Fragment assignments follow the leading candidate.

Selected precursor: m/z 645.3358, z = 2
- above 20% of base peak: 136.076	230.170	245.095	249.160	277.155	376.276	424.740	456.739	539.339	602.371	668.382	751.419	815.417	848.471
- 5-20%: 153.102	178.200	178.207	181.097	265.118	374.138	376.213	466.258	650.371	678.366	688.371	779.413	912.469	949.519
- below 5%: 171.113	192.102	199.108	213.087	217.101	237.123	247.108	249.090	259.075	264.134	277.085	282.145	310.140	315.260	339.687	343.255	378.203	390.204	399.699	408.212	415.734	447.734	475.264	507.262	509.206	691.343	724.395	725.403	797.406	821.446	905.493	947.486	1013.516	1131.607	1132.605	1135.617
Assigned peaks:
mz,ion
136.076,Y immonium
171.113,int TP-CO
181.097,int TP-H2O
199.108,int TP
217.101,int PM[+15.9949]-CO
230.170,intact tag
237.123,int YT-CO
245.095,int PM[+15.9949]
247.108,int YT-H2O
249.090,int M[+15.9949]E-CO
249.160,a2+
259.075,int M[+15.9949]E-H2O
265.118,int YT
277.085,int M[+15.9949]E
277.155,b2+
374.138,int PM[+15.9949]E
376.213,y4-CH4SO++
376.276,y1+
378.203,b3+
399.699,y4-NH3++
408.212,y4++
424.740,y5-CH4SO++
447.734,y5-H2O++
456.739,y5++
475.264,y6-CH4SO++
507.262,y6++
509.206,int YTPM[+15.9949]
539.339,y2+
650.371,y3-H2O+
668.382,y3+
751.419,y4-CH4SO+
797.406,y4-H2O+
815.417,y4+
848.471,y5-CH4SO+
912.469,y5+
949.519,y6-CH4SO+
1013.516,y6+
Rank 1: IYTPM[+15.9949]EYK[+229.1629]
Certainty: near certain
Competing matches: none in contention
Chemical formula: C57[13C]4H93N10[15N]O17S
Mass error: -0.4 ppm
Backbone bonds with an ion: 6 of 7
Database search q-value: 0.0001
From protein: Isocitrate dehydrogenase [NAD] subunit, mitochondrial (Idh3b, Q91VA7)
Location: 114-121

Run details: The sample was sourced from Mus musculus. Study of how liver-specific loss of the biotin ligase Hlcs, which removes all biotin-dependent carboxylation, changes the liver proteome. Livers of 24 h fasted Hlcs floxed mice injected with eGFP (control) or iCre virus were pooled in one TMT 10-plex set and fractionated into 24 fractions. Conditions of this sample: run type: fraction series; material: liver; genotype: Hlcs floxed; time: 24 h fasted; tmt mix: eGFP-injected control and iCre-injected Hlcs liver knockout; fraction: 17. Digested with trypsin. Which instrument and fragmentation? Orbitrap Fusion Lumos and HCD.